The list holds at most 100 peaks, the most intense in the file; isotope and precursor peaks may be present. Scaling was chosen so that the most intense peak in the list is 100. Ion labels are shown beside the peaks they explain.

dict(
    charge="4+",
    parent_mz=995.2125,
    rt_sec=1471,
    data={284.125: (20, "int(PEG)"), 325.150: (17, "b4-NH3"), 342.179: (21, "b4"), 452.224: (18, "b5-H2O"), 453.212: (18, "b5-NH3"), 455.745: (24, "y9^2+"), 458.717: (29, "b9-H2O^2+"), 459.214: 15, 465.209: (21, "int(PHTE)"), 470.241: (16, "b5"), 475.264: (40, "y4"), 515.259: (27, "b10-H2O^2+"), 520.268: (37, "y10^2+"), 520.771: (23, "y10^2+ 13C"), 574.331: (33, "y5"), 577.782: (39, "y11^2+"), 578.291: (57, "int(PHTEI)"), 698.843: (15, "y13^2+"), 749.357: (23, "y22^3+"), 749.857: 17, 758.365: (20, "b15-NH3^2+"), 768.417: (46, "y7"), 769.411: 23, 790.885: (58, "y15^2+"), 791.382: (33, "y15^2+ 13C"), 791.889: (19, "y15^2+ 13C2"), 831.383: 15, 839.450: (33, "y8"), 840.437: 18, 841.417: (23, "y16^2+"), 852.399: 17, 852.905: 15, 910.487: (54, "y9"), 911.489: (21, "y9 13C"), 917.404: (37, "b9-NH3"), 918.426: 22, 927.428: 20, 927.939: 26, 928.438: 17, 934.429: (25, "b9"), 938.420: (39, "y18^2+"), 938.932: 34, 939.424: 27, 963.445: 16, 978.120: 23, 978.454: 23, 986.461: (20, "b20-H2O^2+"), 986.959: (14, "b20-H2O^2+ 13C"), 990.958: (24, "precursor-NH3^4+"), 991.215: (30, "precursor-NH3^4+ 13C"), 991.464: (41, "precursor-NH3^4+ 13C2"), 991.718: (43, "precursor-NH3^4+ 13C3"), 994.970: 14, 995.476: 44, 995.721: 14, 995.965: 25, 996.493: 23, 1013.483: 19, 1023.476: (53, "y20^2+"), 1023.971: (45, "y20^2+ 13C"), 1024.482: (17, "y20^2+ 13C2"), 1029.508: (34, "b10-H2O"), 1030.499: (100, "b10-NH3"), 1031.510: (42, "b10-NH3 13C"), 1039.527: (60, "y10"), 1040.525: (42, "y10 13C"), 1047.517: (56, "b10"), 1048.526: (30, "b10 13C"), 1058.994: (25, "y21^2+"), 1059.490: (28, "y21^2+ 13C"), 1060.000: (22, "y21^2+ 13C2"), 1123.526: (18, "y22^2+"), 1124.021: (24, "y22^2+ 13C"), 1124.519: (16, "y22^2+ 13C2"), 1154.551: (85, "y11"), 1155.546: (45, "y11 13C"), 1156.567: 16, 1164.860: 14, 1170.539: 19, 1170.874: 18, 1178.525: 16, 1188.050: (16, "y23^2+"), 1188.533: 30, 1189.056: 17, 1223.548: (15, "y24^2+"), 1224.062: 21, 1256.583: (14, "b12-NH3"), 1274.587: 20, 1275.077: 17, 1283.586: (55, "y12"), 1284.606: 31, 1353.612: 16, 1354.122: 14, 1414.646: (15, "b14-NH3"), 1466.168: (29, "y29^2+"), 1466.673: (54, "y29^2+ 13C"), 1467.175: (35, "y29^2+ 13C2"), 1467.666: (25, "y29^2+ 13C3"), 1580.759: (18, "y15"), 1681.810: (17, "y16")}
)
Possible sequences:
1. QAAAQPHTEIPEGTTAEEAGIGDTPSLEDEAAGHVTQAR + a sodium ion in place of a proton (+21.982 Da) (site open), 90%
Measured neutral mass: 3976.821 Da

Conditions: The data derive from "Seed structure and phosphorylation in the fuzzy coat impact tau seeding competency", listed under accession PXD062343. Biological source: Homo sapiens. The study asks how tau filament core structure and phosphorylation of the disordered fuzzy coat affect tau seeding in primary neurons and mice. For the proteomics part, tau was phosphorylated in vitro with single kinases (CK1 delta, GSK3 beta, SAPK4) or a combination of all three. Excised gel bands were analysed by LC-MS/MS to map phosphorylation sites against untreated tau, with one run per treatment. In vitro kinase reaction (2.5 h, 30 °C); SDS-PAGE band excised, reduced, alkylated, in-gel trypsin digest; nano C18 LC (30 min gradient) on Orbitrap Exploris 480, DDA with HCD; phosphosite search with Proteome Discoverer. Recorded for this sample: treatment: SAPK4 (MAPK13) kinase. Cleavage enzyme: trypsin. MS/MS on Orbitrap Exploris 480, fragmentation by HCD.